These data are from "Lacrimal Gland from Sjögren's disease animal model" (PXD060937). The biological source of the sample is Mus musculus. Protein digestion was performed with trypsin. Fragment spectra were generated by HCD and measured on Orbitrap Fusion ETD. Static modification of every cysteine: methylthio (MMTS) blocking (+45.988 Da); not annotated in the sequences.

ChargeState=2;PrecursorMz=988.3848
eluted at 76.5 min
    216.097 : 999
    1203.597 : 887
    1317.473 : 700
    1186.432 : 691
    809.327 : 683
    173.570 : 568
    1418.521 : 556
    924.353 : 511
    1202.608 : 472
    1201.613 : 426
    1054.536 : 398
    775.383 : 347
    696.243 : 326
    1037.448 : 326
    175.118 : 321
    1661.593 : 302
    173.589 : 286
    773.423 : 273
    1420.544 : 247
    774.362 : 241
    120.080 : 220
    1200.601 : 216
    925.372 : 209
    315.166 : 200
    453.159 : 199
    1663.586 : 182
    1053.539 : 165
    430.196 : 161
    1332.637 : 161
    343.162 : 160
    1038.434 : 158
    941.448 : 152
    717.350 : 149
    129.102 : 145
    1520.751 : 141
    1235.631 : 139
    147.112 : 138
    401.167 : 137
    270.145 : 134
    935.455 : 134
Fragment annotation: y(1) +R 175.118; y(3) +CE 453.159; y(5) +NE 696.243; y(6) +I 809.327; y(7) +D 924.353; y(9) +CL 1186.432; y(10) +M 1317.473; y(11) +T 1418.521; y(13) +DQ 1661.593; b(2) +TN 216.097; b(3) +V 315.166; b(4) +D 430.196; int VDQ 343.162
Proposed sequence: TNVDQTMCLDINECER
Assignment confidence: 0.99
Mods: only the fixed ones; Calculated mass: 1974.7614 Da; Precursor mass error: -3.2 ppm; Bond coverage: 11 of 15; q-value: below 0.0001; Protein match: Fibrillin-1 (Fbn1, Q61554); Location: 1884-1899; Species: Mus musculus; Residues the ladder does not order: T1-N2, C8-L9, N12-E13, C14-E15